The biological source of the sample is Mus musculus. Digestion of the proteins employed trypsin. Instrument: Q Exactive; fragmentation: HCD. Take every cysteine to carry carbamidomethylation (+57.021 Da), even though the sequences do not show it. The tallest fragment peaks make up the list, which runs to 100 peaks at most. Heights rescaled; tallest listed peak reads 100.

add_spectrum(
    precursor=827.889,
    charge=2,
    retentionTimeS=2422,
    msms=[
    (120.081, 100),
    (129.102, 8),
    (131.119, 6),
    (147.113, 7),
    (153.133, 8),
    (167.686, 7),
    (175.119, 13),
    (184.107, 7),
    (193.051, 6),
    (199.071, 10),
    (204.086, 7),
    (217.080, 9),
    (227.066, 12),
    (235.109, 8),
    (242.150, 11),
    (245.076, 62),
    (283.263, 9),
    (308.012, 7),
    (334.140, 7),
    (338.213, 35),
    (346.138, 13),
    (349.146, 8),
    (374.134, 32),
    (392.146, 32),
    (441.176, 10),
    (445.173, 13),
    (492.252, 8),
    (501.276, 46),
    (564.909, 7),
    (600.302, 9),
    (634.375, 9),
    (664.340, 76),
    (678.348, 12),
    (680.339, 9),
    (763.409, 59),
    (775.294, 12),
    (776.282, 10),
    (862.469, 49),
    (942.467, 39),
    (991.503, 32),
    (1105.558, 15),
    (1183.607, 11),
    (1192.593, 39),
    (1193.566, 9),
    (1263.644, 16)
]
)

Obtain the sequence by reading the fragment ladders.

The precursor sits at m/z 827.889 with charge 2+, so the neutral mass is 1653.763 Da.

y series from the C-terminal end, starting value H2O + H+ (19.018):
y1 153.133: +134.115 = K(+6.02)
y3 338.213: +185.080 = a gap that fits A + N, or G + Q (order open)
y4 501.276: +163.063 = Y
y5 664.340: +163.064 = Y
y6 763.409: +99.069 = V
y7 862.469: +99.060 = V
y8 991.503: +129.034 = E
y9 1105.558: +114.055 = N
y10 1192.593: +87.035 = S
y11 1263.644: +71.051 = A
How far from the last y ion to MH+? 391.13 = an unresolved gap

In the b series, reading runs from the N-terminus and begins at a proton (1.007):
b2 245.076: +244.069 = a gap that fits D + E, or M(+15.99) + P (order open)
b3 392.146: +147.070 = F

Sequence with mass gaps: <gap 244.069>FASNEVVYY<gap 185.080>K(+6.02).

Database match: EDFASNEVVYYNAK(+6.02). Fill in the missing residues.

ED accounts for the 244.069 gap (calc. 244.070).
NA accounts for the 185.080 gap (calc. 185.080).
Its calculated mass is 1653.762 Da, and the precursor gives 1653.763.

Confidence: almost certain, 99%
Matched peaks: 120.08 immonium F; 664.34 y5; 245.08 b2; 763.41 y6; 862.47 y7; 501.28 y4; 1192.59 y10; 338.21 y3; 392.15 b3; 374.13 b3-H2O; 991.50 y8; 1263.64 y11; 1105.56 y9; 445.17 b4-H2O; 775.29 b7-H2O; 227.07 b2-H2O; 776.28 b7-NH3; 441.18 internal YYN; 217.08 a2; 153.13 y1; 334.14 internal DFA